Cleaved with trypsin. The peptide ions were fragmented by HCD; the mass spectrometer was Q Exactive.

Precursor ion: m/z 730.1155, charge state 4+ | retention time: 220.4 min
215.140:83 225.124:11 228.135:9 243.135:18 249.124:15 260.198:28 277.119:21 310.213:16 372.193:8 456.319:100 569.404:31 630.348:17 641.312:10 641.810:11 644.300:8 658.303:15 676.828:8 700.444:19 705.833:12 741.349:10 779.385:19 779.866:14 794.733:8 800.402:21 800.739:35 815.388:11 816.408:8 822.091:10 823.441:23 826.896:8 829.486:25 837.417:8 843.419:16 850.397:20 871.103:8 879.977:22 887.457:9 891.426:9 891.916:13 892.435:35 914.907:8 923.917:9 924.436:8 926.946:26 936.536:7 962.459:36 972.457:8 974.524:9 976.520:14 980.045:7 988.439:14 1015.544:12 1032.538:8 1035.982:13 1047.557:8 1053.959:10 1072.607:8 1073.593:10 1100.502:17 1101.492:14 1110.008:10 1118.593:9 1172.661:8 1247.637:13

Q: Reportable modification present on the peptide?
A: Yes, as follows: oxidation on M18.

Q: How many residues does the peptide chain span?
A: Number of residues: 25.

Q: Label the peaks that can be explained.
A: 215.140 a2 | 225.124 b2-H2O | 243.135 b2 | 249.124 int FE-CO | 260.198 y2 | 277.119 int FE | 310.213 int IPV | 372.193 b3-H2O | 456.319 y4 | 569.404 y5 | 700.444 y6 | 800.402 y21+++ | 800.739 y21+++ isotope | 826.896 b14-H2O++ | 829.486 y7 | 843.419 y22+++ | 891.426 b15-H2O++ | 891.916 b15-NH3++ | 892.435 y23+++ | 924.436 b24+++ | 926.946 b16-H2O++ | 962.459 b17-H2O++ | 976.520 y8 | 1035.982 b18-H2O++ | 1047.557 y9 | 1100.502 b19-H2O++ | 1118.593 y10 | 1247.637 y11

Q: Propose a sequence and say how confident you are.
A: ELFESDLDRISDHLEAAM[Oxidation]EMIPVLK [99%]

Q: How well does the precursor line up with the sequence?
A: The theoretical value, m/z 730.1135, yields a relative error of +2.7 ppm.

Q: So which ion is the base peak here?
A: The ion at m/z 456.319 is y4, corresponding to the last 4 residues (PVLK), charge 1+.

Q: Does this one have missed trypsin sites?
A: n = 1; after R9.

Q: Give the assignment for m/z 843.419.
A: Peak at m/z 843.419, assigned y22+++: the last 22 residues (ESDLDRISDHLEAAMEMIPVLK), charge 3+.